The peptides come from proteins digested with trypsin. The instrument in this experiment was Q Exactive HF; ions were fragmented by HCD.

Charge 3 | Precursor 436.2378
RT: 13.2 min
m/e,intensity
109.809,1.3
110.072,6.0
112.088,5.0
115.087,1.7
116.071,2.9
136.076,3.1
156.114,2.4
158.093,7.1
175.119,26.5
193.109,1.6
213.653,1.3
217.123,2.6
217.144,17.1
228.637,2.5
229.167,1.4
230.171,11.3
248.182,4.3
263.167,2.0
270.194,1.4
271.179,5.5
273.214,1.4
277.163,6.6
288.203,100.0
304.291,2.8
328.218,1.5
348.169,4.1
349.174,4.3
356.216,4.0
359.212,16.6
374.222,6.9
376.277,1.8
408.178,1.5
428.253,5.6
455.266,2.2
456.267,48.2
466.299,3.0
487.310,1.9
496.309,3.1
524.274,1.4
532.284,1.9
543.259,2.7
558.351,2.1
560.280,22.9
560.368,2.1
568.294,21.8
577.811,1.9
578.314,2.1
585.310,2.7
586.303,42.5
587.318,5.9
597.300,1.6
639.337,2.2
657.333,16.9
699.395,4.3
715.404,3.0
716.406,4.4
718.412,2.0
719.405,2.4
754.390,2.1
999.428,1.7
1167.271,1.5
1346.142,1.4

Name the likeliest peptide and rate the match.
1. [TMT6plex]-EPPPPPSSNR (99%)

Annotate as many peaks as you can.
112.088 is imm(R-NH3), 158.093 is y1-NH3, 175.119 is y1, 230.171 is whole tag, 359.212 is b1, 456.267 is b2, 543.259 is y5-NH3, 560.280 is y5, 657.333 is y6, 754.390 is y7

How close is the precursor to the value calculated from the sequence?
Since the calculated m/z is 436.2366, the error works out to +2.7 ppm.